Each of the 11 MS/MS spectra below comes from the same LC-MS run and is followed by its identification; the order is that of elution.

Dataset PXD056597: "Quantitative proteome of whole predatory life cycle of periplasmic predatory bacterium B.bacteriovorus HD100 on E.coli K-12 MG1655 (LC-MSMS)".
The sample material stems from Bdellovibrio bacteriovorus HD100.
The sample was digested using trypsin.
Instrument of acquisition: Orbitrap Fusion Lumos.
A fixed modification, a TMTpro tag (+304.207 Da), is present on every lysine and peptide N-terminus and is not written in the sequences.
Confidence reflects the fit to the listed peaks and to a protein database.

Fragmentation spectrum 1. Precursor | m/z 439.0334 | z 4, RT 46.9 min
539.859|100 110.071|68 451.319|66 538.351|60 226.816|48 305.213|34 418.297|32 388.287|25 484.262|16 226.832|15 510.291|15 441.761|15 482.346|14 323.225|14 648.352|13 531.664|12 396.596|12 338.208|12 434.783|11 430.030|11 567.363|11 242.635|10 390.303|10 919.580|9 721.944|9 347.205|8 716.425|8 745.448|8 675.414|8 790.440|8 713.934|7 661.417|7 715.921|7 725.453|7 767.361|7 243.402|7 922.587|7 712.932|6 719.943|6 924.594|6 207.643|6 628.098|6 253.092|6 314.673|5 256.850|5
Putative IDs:
1. ILKDHSK (98%)
PTMs: only the fixed ones
Error: -2.0 ppm
Cleavages seen: 5 of 6
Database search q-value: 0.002
From protein: Transcription-repair-coupling factor (mfd, Q6MGN1)
Assignments:
451.319: y1
538.351: y2
675.414: y3
338.208: y3++
790.440: y4
418.297: b1
482.346: b3++
539.859: b4++
390.303: a1
253.092: int(DH)
661.417: int(LKD)
110.071: imm. H
305.213: cleaved tag

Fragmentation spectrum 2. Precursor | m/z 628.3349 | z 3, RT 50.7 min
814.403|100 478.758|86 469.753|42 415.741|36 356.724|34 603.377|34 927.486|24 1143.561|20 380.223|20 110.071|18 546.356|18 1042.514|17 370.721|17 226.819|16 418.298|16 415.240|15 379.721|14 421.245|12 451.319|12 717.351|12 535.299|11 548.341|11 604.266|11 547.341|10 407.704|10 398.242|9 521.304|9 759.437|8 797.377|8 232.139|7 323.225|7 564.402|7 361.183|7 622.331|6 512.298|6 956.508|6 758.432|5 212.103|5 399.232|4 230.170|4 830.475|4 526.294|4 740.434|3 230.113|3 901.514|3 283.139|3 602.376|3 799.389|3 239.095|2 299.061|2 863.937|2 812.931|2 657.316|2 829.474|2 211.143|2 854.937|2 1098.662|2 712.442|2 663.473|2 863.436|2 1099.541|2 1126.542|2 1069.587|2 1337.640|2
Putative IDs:
1. LQGHTDIPLNEEGR (99%)
PTMs: only the fixed ones
Error: -2.2 ppm
Cleavages seen: 12 of 13
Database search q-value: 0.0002
From protein: Phosphoglycerate mutase (B9G79_10645, A0A1Z3N941)
Assignments:
232.139: y2
361.183: y3
604.266: y5
717.351: y6
814.403: y7
407.704: y7++
927.486: y8
1042.514: y9
1143.561: y10
1337.640: y12
418.298: b1
546.356: b2
603.377: b3
740.434: b4
370.721: b4++
421.245: b5++
956.508: b6
478.758: b6++
1069.587: b7
535.299: b7++
854.937: b13++
797.377: y7-NH3
1126.542: y10-NH3
469.753: b6-H2O++
526.294: b7-H2O++
712.442: a4
622.331: precursor-H2O+++
211.143: int(IP)
110.071: imm. H

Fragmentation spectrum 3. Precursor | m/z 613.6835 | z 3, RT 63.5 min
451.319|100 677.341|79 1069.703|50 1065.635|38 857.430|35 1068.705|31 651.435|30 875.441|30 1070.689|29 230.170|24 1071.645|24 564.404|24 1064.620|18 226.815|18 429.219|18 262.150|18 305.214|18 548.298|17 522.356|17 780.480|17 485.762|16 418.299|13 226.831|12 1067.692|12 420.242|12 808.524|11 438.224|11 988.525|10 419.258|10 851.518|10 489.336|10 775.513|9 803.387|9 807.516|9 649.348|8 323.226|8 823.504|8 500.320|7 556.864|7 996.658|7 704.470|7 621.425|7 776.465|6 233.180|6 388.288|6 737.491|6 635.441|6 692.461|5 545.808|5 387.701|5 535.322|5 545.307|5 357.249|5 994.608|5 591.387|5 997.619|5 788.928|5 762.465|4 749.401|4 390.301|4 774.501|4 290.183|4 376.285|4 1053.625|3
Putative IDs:
1. DQEPTLAESLK (99%)
PTMs: only the fixed ones
Error: +0.2 ppm
Cleavages seen: 10 of 10
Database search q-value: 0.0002
From protein: ASP external chaperone domain-containing protein (Bd0375, Q6MQT5)
Assignments:
451.319: y1
564.404: y2
651.435: y3
780.480: y4
851.518: y5
1065.635: y7
420.242: b1
548.298: b2
677.341: b3
875.441: b5
988.525: b6
762.465: y4-H2O
857.430: b5-H2O
649.348: a3
305.214: cleaved tag

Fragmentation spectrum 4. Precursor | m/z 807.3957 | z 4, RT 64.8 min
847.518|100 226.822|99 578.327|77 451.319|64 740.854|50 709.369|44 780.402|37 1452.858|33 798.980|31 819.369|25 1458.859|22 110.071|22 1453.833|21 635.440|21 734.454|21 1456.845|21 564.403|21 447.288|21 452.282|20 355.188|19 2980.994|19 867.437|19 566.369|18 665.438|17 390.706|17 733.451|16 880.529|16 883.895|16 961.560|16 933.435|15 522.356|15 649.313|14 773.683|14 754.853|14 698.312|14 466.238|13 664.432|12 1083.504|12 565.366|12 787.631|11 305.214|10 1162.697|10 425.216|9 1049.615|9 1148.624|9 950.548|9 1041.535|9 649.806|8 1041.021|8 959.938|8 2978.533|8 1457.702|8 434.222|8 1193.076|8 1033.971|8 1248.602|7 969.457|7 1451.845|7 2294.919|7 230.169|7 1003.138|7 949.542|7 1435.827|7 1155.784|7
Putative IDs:
1. AAMMASSEGGM[Oxidation]DIEEVAEHNPNAIK (90%)
PTMs: oxidation on M11
Error: -2.0 ppm
Cleavages seen: 9 of 24
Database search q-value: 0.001
From protein: Succinate--CoA ligase [ADP-forming] subunit beta (sucC, A0A150WWC2)
Assignments:
451.319: y1
564.403: y2
635.440: y3
447.288: b2
578.327: b3
709.369: b4
780.402: b5
867.437: b6
1083.504: b8
110.071: imm. H
305.214: cleaved tag

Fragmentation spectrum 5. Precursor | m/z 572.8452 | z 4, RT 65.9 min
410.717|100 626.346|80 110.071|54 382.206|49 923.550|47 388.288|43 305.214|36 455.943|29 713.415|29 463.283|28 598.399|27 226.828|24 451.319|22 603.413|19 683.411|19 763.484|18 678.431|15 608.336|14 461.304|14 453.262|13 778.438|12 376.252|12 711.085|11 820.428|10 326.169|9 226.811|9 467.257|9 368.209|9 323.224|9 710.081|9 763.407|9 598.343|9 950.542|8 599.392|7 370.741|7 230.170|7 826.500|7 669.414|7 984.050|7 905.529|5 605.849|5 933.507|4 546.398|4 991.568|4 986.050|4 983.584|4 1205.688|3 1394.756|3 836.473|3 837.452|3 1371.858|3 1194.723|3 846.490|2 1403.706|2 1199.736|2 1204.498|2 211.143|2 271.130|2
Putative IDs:
1. ASYHGLKPLDFK (99%)
PTMs: only the fixed ones
Error: +0.3 ppm
Cleavages seen: 10 of 11
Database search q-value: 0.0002
From protein: 5'-nucleotidase (Bd3551, Q6MHJ1)
Assignments:
451.319: y1
713.415: y3
826.500: y4
923.550: y5
678.431: y6++
763.484: y8++
376.252: b1
463.283: b2
626.346: b3
763.407: b4
382.206: b4++
820.428: b5
410.717: b5++
933.507: b6
467.257: b6++
683.411: b7++
455.943: b7+++
608.336: b3-H2O
211.143: int(PL)
326.169: int(PLD)
603.413: int(GLK)
110.071: imm. H
305.214: cleaved tag

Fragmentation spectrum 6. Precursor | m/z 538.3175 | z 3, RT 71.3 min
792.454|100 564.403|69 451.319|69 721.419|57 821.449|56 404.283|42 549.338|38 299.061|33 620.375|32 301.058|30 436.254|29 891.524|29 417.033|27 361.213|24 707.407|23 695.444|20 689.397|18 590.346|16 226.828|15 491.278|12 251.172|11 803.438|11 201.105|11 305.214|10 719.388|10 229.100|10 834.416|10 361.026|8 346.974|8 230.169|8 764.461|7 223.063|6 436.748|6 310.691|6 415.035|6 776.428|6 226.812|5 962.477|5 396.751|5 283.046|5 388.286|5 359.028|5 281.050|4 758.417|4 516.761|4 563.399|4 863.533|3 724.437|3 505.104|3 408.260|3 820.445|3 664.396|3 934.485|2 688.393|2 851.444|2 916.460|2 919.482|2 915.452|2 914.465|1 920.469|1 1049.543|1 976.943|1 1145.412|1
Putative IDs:
1. MLASNPMIK (99%)
PTMs: only the fixed ones
Error: -1.9 ppm
Cleavages seen: 8 of 8
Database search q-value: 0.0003
From protein: Putative hydrolase (Bd3462, Q6MHS7)
Assignments:
451.319: y1
564.403: y2
695.444: y3
396.751: y4++
436.254: b1
549.338: b2
620.375: b3
707.407: b4
821.449: b5
1049.543: b7
689.397: b4-H2O
803.438: b5-H2O
408.260: a1
305.214: cleaved tag

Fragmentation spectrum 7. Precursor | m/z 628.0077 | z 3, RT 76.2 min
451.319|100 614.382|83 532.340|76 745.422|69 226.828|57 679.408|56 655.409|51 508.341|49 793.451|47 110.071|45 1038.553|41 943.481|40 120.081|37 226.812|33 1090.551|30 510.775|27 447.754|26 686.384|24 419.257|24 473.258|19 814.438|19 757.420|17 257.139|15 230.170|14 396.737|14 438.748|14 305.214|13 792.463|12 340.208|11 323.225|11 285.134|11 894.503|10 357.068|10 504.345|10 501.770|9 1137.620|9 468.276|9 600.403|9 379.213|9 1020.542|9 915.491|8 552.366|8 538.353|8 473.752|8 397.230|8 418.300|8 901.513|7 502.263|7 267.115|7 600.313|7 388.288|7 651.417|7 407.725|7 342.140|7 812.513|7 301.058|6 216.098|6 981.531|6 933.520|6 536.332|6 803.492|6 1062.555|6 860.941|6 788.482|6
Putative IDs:
1. YFAAGEFHFGK (99%)
PTMs: only the fixed ones
Error: -3.1 ppm
Cleavages seen: 9 of 10
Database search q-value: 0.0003
From protein: Porin (Bd2381, Q6MKK7)
Assignments:
451.319: y1
508.341: y2
655.409: y3
792.463: y4
396.737: y4++
468.276: b1
686.384: b3
757.420: b4
814.438: b5
943.481: b6
1090.551: b7
915.491: a6
1062.555: a7
110.071: imm. H
120.081: imm. F
305.214: cleaved tag
Probably mixed in: NLFNTSGVMYK (3+), giving b2 532.340, y2 614.382, b3 679.408, y3 745.422, b4 793.451, b5 894.503, y5 901.513, b6 981.531, b7 1038.553, b8 1137.620

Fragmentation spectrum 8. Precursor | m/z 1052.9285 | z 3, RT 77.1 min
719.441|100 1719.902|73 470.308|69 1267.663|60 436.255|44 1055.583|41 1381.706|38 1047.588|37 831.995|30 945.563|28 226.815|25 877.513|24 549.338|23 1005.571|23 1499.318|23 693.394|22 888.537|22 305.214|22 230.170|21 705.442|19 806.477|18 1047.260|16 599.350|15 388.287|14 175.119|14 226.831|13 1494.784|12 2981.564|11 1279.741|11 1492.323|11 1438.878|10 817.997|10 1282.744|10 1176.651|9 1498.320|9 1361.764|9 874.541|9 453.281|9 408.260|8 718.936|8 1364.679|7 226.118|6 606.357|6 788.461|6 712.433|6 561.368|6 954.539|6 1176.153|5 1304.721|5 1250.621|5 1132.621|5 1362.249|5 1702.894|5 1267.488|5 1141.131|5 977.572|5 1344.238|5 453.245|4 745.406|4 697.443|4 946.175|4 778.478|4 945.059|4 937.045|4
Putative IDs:
1. MLGSLAQKPQINPDTNQLEPVVR (99%)
PTMs: only the fixed ones
Error: +0.5 ppm
Cleavages seen: 17 of 22
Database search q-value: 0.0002
From protein: Iron-sulfur cluster carrier protein (mrp, Q6MNU8)
Assignments:
175.119: y1
470.308: y4
599.350: y5
712.433: y6
954.539: y8
1055.583: y9
1267.663: y11
1381.706: y12
1494.784: y13
1719.902: y15
1176.153: y18++
1304.721: y21++
436.255: b1
549.338: b2
606.357: b3
693.394: b4
806.477: b5
877.513: b6
1005.571: b7
719.441: b8++
831.995: b10++
888.537: b11++
945.563: b12++
1344.238: b19++
453.281: y4-NH3
1364.679: y12-NH3
788.461: b5-H2O
937.045: b12-NH3++
408.260: a1
778.478: a5
977.572: a7
1047.260: precursor-NH3+++
226.118: int(PQ)
453.245: int(PQIN)
561.368: int(QK)
305.214: cleaved tag
1047.588: precursor-NH3+++ iso1
1176.651: y18++ iso1

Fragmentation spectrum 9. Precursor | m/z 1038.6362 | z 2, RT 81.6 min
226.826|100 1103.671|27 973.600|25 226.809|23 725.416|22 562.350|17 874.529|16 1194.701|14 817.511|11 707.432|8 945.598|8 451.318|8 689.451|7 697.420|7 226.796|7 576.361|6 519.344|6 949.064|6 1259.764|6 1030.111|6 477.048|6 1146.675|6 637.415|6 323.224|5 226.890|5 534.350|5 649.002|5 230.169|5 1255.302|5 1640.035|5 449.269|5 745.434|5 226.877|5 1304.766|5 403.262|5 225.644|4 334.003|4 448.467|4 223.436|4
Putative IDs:
1. TLGIQGVPSLVANAK (99%)
PTMs: only the fixed ones
Error: -1.0 ppm
Cleavages seen: 8 of 14
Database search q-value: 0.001
From protein: Alkyl hydroperoxide reductase, subunit F (ahpF, Q6MK91)
Assignments:
451.318: y1
707.432: y4
1103.671: y8
1259.764: y10
519.344: b2
576.361: b3
689.451: b4
817.511: b5
874.529: b6
973.600: b7
945.598: a7
1030.111: precursor-NH3++

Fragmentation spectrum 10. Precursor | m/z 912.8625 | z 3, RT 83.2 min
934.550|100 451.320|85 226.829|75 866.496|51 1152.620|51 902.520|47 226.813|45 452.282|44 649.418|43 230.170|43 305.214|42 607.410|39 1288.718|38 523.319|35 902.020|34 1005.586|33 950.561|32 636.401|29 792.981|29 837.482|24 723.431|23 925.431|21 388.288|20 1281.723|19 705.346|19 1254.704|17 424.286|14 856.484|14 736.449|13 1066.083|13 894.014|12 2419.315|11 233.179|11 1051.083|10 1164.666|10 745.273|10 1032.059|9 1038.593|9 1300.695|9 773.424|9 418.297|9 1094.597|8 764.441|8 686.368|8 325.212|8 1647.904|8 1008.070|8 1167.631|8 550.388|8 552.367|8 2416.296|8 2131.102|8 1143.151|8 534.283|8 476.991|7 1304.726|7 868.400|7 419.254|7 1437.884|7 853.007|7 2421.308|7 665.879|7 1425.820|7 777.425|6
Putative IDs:
1. FALSNLSDFKAPTEGVK (99%)
PTMs: only the fixed ones
Error: -0.8 ppm
Cleavages seen: 15 of 16
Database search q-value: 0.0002
From protein: Valine--tRNA ligase (valS, Q6MQK8)
Assignments:
451.320: y1
550.388: y2
607.410: y3
736.449: y4
419.254: y5++
934.550: y6
1005.586: y7
1437.884: y8
792.981: y9++
894.014: y11++
1051.083: y14++
1143.151: y16++
452.282: b1
523.319: b2
636.401: b3
723.431: b4
837.482: b5
950.561: b6
1152.620: b8
866.496: b10++
902.020: b11++
424.286: a1
305.214: cleaved tag
902.520: b11++ iso1

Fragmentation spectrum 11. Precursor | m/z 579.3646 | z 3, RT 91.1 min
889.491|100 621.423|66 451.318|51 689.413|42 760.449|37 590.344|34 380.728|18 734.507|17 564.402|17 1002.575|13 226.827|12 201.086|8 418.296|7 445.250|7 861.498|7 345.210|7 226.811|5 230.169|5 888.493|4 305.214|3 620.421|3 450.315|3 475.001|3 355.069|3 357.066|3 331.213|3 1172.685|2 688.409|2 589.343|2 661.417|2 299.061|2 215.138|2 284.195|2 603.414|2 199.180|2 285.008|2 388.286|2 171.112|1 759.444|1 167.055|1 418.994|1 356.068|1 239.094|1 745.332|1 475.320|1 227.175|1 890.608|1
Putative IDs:
1. IGDVAEILGIK (99%)
PTMs: only the fixed ones
Error: -1.2 ppm
Cleavages seen: 10 of 10
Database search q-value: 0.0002
From protein: Transcriptional regulator (Bd1640, Q6MMI9)
Assignments:
451.318: y1
564.402: y2
621.423: y3
734.507: y4
418.296: b1
475.320: b2
590.344: b3
689.413: b4
760.449: b5
889.491: b6
1002.575: b7
1172.685: b9
603.414: y3-H2O
661.417: a4
861.498: a6
171.112: int(VA)
199.180: int(IL-CO)
201.086: int(AE)
227.175: int(IL)
284.195: int(ILG)
305.214: cleaved tag